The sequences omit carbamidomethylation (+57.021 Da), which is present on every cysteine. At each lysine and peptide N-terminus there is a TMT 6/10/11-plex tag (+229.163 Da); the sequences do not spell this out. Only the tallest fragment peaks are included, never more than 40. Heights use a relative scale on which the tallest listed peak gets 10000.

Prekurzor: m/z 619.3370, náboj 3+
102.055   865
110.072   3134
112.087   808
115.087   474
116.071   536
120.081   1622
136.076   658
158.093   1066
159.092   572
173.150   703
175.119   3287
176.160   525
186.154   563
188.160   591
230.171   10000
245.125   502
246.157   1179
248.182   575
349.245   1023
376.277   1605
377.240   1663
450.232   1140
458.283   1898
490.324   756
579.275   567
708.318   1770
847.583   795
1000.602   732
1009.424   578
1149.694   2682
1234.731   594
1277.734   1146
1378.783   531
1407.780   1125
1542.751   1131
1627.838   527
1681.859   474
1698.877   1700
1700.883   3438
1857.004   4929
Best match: FIKWDEETSSR
Confidence in the match: high, 99%
Precursor error: +0.5 ppm | Matched intensity: 48% | Protein match: 1-phosphatidylinositol 4,5-bisphosphate phosphodiesterase beta-3 (PLCB3, Q01970) | Protein's organism: Homo sapiens | Observed mass: 1854.989 Da
Matched peaks:
m/z 230.171: cleaved tag
m/z 175.119: y1
m/z 708.318: y6
m/z 377.240: b1
m/z 120.081: imm. F
m/z 1277.734: b6
m/z 450.232: y4
m/z 158.093: y1-NH3
m/z 349.245: a1
m/z 102.055: imm. E
m/z 112.087: imm. R-NH3
m/z 847.583: b3
m/z 490.324: b2
m/z 1009.424: y8
m/z 159.092: imm. W
m/z 579.275: y5
m/z 245.125: y2-NH3

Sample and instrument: The specimen is from Homo sapiens. Sample conditions: strain: iPSC line with NKX2-1 GFP and SFTPC tdTomato reporters; material: iPSC-derived alveolar epithelial type 2 cells; genotype: doxycycline-inducible KRAS G12D in AAVS1; extract: whole proteome; tmt mix: doxycycline vs vehicle. Proteins were proteolysed with trypsin. For these measurements the instrument was Q Exactive HF-X. Processing: isotope clusters collapsed and converted to charge 1; other peaks left as measured.